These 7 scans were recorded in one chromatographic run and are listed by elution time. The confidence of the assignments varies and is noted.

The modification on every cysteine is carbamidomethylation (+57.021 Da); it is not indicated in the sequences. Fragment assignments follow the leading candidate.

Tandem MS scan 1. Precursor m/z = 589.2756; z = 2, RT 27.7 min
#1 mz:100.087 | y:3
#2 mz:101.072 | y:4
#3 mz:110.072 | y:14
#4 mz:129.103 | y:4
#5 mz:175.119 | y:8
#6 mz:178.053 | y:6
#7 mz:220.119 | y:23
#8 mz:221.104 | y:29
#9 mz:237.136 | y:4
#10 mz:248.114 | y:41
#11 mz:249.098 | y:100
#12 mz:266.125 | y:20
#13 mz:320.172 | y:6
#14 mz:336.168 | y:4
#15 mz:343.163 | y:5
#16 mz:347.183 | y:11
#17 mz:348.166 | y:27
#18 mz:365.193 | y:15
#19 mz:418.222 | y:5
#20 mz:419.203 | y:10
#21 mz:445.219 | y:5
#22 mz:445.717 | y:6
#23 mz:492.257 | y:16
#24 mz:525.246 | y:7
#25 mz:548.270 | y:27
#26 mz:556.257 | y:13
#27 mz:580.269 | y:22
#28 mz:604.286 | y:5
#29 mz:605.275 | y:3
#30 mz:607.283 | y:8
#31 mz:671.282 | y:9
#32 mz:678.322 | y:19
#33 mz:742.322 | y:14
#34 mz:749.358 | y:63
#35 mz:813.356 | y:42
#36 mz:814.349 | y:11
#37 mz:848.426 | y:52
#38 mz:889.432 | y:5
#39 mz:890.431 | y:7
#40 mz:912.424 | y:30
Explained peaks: 175.119 is y1 +R; 556.257 is y4 +YAM(ox); 671.282 is y5 +D; 742.322 is y6 +A; 813.356 is y7 +A; 912.424 is y8 +V; 525.246 is y9^2 +H; 266.125 is b2 +QH; 365.193 is b3 +V; 492.257 is y4-CH4SO; 607.283 is y5-CH4SO; 678.322 is y6-CH4SO; 749.358 is y7-CH4SO; 848.426 is y8-CH4SO; 248.114 is b2-H2O; 249.098 is b2-NH3; 347.183 is b3-H2O; 348.166 is b3-NH3; 418.222 is b4-H2O; 419.203 is b4-NH3; 604.286 is b6-H2O; 101.072 is a1; 580.269 is p-H2O^2; 237.136 is int HV; 110.072 is immonium H
Ranking:
* QHVAADYAM(ox)R, very high, 99%

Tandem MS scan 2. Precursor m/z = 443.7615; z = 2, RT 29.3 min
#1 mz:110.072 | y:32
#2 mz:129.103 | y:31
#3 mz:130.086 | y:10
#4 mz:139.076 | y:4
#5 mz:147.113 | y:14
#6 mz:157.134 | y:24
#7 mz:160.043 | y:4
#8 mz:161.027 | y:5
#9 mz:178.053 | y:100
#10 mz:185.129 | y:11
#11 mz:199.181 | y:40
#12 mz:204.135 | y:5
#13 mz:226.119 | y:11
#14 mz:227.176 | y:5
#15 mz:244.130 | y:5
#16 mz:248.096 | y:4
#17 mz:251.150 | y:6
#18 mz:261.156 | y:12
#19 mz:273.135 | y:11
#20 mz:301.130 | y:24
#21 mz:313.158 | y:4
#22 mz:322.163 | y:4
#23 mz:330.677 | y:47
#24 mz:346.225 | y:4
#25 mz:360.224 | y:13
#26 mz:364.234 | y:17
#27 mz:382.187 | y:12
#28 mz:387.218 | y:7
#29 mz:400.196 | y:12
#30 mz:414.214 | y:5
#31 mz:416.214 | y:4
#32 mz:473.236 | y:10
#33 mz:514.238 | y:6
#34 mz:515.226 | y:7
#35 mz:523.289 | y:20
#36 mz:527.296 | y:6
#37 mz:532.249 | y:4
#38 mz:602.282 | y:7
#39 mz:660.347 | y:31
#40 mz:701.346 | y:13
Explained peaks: 147.113 is y1 +K; 261.156 is y2 +N; 360.224 is y3 +V; 523.289 is y4 +Y; 660.347 is y5 +H; 330.677 is y5^2; 387.218 is y6^2 +I; 227.176 is b2 +LI; 364.234 is b3 +H; 527.296 is b4 +Y; 129.103 is y1-H2O; 130.086 is y1-NH3; 244.130 is y2-NH3; 322.163 is y5-NH3^2; 346.225 is b3-H2O; 199.181 is a2; 251.150 is int IH; 273.135 is int HY-CO; 301.130 is int HY; 400.196 is int HYV; 414.214 is int IHY; 514.238 is int HYVN; 110.072 is immonium H
Ranking:
* LIHYVNK, very high, 99%

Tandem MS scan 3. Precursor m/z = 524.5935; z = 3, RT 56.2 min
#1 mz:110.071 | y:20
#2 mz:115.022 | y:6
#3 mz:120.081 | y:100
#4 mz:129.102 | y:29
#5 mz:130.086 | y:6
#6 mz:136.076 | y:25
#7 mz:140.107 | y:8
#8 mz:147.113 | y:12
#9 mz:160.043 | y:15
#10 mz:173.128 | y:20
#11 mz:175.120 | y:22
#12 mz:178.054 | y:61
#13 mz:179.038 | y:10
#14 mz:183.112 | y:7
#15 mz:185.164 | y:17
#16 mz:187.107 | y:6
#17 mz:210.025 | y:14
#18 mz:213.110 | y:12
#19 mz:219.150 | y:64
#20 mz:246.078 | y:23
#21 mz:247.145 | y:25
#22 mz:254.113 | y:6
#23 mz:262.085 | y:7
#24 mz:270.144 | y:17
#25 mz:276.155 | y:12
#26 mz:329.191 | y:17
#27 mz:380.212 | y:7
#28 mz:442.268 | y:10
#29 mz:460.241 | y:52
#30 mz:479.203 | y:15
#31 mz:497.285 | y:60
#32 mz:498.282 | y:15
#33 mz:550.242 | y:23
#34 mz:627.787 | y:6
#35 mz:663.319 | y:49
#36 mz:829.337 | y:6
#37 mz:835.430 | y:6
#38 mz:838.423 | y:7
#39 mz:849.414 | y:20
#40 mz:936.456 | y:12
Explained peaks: 175.120 is y1 +R; 329.191 is y3 +PG; 497.285 is y5 +PA; 838.423 is y8 +GFH; 663.319 is y13^2; 247.145 is b2 +FV; 219.150 is a2; 110.071 is immonium H; 120.081 is immonium F
Ranking:
* FVATEGEGFHPAPGR, high, 90%

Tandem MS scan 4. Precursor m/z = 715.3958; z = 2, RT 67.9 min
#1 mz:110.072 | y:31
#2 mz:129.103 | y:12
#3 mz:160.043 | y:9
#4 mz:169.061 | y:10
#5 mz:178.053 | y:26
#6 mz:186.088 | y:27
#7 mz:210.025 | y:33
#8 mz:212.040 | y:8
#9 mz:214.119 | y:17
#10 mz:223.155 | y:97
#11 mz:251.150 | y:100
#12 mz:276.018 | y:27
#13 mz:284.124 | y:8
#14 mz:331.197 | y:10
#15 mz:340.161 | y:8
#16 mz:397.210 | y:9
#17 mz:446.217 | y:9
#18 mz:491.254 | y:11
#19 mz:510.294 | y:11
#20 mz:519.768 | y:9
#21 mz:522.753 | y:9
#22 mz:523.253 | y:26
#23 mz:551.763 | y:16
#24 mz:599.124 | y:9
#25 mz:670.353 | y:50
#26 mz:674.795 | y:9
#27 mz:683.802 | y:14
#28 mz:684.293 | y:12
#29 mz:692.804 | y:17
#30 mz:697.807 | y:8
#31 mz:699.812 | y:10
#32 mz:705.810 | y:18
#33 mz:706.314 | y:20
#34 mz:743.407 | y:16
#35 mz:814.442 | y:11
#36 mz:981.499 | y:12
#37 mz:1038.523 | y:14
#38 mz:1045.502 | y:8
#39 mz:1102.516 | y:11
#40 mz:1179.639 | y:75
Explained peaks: 331.197 is y3 +PSK; 670.353 is y7; 1179.639 is y12; 251.150 is b2 +HL; 129.103 is y1-H2O; 223.155 is a2; 284.124 is int PAD; 340.161 is int PAGN; 397.210 is int LPAD; 510.294 is int PADLL; 110.072 is immonium H
Ranking:
* HLPADLLPAGNPSK, low, 60%

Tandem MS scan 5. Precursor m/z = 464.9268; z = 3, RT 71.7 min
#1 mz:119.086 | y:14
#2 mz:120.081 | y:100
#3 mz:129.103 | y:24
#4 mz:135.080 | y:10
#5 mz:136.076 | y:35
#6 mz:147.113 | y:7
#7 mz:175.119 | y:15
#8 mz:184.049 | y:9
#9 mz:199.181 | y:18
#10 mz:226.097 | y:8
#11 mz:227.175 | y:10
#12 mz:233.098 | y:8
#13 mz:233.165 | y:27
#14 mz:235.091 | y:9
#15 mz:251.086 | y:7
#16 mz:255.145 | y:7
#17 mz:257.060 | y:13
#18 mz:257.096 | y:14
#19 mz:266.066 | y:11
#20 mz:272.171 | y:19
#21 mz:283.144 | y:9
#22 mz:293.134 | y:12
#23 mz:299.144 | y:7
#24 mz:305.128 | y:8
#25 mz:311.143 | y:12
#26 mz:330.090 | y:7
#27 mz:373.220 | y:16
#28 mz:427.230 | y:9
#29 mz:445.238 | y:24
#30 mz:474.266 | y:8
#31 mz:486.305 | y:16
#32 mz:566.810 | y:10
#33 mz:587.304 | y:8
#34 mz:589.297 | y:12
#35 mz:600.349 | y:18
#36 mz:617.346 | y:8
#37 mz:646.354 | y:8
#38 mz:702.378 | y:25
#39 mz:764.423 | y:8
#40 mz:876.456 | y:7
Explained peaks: 175.119 is y1 +R; 272.171 is y2 +P; 373.220 is y3 +T; 486.305 is y4 +L; 600.349 is y5 +N; 876.456 is y7 +EF; 566.810 is y9^2 +KQ; 646.354 is b5; 255.145 is y2-NH3; 445.238 is b7-H2O^2; 233.165 is a2; 120.081 is immonium F
Ranking:
* FIKQEFNLTPR, very high, 99%

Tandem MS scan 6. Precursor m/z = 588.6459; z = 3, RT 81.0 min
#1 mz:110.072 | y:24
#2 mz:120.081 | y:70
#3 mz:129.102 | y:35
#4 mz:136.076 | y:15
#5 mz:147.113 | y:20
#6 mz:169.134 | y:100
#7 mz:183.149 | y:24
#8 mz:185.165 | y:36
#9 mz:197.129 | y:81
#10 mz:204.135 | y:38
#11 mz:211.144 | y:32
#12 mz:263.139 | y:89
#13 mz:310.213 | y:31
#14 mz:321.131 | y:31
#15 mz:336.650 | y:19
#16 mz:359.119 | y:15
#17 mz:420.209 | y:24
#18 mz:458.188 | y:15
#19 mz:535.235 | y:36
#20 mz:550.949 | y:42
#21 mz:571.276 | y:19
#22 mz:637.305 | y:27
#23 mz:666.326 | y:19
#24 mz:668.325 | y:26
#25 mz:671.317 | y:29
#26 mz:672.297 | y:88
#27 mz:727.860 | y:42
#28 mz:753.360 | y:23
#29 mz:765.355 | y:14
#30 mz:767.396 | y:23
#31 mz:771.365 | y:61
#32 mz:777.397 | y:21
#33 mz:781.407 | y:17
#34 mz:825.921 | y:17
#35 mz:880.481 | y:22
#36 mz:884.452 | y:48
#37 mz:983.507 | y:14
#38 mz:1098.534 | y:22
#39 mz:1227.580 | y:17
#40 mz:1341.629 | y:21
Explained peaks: 147.113 is y1 +K; 204.135 is y2 +G; 420.209 is y4 +SE; 535.235 is y5 +D; 672.297 is y6 +H; 336.650 is y6^2; 771.365 is y7 +V; 884.452 is y8 +I; 983.507 is y9 +V; 1098.534 is y10 +D; 1227.580 is y11 +E; 1341.629 is y12 +N; 671.317 is y12^2; 727.860 is y13^2 +I; 777.397 is y14^2 +V; 825.921 is y15^2 +P; 550.949 is y15^3; 211.144 is b2 +IP; 310.213 is b3 +V; 781.407 is b7; 880.481 is b8 +V; 129.102 is y1-H2O; 753.360 is y7-H2O; 183.149 is a2; 169.134 is int PV-CO; 197.129 is int PV; 359.119 is int NED; 458.188 is int NEDV; 668.325 is int PVINED; 110.072 is immonium H
Ranking:
* IPVINEDVIVHDSEGK, very high, 99%

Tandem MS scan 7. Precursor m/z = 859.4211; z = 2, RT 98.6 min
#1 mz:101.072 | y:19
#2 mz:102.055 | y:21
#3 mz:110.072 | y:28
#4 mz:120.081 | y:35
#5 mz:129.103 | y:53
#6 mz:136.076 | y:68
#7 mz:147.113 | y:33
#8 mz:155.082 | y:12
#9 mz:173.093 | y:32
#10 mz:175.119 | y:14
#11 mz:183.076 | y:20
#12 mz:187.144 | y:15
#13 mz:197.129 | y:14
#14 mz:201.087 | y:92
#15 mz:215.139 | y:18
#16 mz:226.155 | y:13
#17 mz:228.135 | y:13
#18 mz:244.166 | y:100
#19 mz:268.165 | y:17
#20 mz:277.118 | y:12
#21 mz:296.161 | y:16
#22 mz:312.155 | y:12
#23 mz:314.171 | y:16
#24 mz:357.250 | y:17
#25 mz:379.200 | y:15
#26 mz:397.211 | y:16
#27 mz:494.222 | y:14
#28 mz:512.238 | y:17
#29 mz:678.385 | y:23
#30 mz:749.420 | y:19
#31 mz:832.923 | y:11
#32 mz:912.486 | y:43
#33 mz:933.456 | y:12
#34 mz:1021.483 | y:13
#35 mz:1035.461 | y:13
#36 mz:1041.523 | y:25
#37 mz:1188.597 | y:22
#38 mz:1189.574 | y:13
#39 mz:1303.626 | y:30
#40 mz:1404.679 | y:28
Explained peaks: 147.113 is y1 +K; 244.166 is y2 +P; 357.250 is y3 +I; 678.385 is y6 +GYT; 749.420 is y7 +A; 912.486 is y8 +Y; 1041.523 is y9 +E; 1188.597 is y10 +F; 1303.626 is y11 +D; 1404.679 is y12 +T; 201.087 is b2 +EA; 314.171 is b3 +L; 129.103 is y1-H2O; 226.155 is y2-H2O; 183.076 is b2-H2O; 296.161 is b3-H2O; 397.211 is b4-H2O; 512.238 is b5-H2O; 102.055 is a1; 173.093 is a2; 187.144 is int LT-CO; 197.129 is int LT-H2O; 215.139 is int LT; 277.118 is int FE; 120.081 is immonium F; 136.076 is immonium Y
Ranking:
* EALTDFEYAGYTIPK, very high, 99%

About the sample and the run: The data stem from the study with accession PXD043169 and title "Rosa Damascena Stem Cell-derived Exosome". Sample organism: Rosa x damascena. Recorded for this sample: material: stem cell-derived exosome; extract: SDS-PAGE in-gel tryptic digest. The sample was digested using trypsin. For these measurements the instrument was Q Exactive.